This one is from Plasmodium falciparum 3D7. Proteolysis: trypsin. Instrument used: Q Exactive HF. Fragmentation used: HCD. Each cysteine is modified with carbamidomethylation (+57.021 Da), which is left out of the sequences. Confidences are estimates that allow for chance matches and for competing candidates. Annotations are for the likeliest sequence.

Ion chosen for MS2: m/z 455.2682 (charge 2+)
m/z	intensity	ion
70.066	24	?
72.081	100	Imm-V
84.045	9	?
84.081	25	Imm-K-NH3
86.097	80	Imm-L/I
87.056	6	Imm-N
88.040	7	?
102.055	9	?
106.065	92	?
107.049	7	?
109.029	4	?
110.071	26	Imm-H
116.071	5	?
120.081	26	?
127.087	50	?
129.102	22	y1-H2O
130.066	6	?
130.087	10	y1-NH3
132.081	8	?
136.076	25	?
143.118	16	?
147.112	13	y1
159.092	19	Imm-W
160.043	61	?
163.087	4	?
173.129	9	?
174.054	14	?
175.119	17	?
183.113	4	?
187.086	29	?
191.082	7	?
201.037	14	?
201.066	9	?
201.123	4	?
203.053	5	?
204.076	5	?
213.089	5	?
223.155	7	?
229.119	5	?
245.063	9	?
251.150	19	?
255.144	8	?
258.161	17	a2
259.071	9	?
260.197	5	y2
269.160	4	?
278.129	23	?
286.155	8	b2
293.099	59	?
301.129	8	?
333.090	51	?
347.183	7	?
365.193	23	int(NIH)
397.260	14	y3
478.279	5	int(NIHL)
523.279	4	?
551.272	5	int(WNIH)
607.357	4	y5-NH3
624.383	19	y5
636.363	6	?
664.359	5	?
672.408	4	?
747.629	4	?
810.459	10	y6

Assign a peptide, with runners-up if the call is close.
VWNIHLK - 99%

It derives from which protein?
Coatomer alpha subunit, putative (PF3D7_0606700, C6KSR5), residues 77 to 83.